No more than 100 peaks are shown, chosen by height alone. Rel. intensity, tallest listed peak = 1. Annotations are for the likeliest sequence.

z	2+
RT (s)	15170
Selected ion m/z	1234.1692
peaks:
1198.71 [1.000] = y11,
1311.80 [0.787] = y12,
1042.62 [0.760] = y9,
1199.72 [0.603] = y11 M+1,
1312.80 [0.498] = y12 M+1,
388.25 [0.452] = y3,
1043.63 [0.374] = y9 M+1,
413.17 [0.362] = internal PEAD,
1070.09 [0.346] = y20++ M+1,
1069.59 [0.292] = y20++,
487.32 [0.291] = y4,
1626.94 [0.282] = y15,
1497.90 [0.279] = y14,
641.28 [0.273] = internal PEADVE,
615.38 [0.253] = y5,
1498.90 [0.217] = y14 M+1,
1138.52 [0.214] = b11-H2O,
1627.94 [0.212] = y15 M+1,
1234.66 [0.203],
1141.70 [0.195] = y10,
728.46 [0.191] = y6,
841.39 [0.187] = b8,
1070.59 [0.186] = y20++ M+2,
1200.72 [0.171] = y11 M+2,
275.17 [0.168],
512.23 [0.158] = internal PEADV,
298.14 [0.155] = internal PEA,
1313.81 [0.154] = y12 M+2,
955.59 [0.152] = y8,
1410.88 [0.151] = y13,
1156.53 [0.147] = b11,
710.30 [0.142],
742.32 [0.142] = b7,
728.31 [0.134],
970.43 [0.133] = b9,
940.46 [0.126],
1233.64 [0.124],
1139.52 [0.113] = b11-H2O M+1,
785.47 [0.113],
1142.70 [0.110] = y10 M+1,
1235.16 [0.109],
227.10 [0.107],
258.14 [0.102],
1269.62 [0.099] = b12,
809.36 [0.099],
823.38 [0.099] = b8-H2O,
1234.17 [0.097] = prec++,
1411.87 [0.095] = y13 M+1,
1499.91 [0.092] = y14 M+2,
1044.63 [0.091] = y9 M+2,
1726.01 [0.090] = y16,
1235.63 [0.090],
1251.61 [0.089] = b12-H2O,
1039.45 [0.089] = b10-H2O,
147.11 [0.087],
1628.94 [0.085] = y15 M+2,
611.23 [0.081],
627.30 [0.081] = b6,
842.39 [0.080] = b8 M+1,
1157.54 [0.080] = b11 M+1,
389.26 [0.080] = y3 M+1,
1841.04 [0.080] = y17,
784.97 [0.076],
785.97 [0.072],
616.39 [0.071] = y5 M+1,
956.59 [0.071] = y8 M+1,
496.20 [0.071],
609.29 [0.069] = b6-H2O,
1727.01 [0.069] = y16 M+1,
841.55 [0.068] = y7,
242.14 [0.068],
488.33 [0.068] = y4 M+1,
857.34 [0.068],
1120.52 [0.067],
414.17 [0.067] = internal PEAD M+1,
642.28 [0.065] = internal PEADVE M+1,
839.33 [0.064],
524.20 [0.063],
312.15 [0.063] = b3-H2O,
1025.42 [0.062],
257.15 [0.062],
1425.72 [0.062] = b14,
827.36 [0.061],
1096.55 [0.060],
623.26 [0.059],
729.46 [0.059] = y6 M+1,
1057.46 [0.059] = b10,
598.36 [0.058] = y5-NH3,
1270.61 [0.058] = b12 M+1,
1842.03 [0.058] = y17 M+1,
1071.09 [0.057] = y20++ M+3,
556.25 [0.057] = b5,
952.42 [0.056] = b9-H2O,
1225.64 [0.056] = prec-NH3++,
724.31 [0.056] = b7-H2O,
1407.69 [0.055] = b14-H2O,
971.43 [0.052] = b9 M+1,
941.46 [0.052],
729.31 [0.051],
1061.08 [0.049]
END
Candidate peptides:
  ISEPEADVESVLGVSNLLQVLQK (confident)
Mass error: +0.9 ppm; Share of listed intensity explained: 82%; Protein match: E3 ubiquitin-protein ligase listerin (LTN1, O94822); Position in protein: 502-524; Protein's organism: Homo sapiens

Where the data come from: Source species: Homo sapiens. The protease here was trypsin. Method used for fragmentation: HCD.